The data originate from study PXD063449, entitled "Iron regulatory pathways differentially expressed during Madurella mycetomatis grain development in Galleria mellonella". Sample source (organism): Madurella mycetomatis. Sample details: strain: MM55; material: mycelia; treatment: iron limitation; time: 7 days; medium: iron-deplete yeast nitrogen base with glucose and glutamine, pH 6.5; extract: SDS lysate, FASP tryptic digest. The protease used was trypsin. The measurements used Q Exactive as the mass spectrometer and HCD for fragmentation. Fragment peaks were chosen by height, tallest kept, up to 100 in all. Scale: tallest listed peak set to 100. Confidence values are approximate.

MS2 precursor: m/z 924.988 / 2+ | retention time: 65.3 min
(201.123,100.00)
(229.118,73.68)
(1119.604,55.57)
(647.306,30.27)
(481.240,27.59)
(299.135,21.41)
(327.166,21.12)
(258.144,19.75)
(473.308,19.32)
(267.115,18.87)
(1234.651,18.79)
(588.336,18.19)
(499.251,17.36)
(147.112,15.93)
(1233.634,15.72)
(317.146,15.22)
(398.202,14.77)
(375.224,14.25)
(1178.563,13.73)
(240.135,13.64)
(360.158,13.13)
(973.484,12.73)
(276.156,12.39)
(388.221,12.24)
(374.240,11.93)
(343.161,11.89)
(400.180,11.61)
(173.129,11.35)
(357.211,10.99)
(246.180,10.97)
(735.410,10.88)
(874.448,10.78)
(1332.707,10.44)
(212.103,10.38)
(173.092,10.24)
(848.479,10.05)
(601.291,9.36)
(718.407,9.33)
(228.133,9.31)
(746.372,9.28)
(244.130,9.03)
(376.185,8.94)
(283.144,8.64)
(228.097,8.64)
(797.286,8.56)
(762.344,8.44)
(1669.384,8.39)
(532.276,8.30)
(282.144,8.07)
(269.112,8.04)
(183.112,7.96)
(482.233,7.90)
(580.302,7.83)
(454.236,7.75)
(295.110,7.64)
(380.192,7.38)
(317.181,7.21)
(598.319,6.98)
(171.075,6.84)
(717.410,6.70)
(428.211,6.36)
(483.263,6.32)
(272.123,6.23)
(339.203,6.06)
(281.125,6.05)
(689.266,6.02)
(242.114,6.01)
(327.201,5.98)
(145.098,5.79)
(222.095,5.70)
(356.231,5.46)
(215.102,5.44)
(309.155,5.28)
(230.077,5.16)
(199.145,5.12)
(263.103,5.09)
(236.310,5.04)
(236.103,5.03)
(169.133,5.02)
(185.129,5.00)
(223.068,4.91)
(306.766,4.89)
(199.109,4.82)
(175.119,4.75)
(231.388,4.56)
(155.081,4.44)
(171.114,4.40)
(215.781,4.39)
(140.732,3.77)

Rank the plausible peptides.
ATSGVTVNPSSLFDVQVK - 99%

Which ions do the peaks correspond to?
145.098	a2
147.112	y1
155.081	b2-H2O
173.092	b2
240.135	int(GVT-H2O)
242.114	b3-H2O
244.130	int(SGV)
246.180	y2
258.144	int(GVT)
272.123	int(PSS)
299.135	b4-H2O
317.146	b4
327.201	int(VQV)
343.161	int(DVQ)
356.231	y3-H2O
357.211	y3-NH3
374.240	y3
376.185	int(LFD)
398.202	b5-H2O
473.308	y4
499.251	b6-H2O
532.276	int(PSSLF)
588.336	y5
598.319	b7-H2O
647.306	int(PSSLFD)
735.410	y6
848.479	y7
1119.604	y10
1233.634	y11
1332.707	y12

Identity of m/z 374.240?
The m/z 374.240 peak is y3, meaning the last 3 residues (QVK), charge 1+.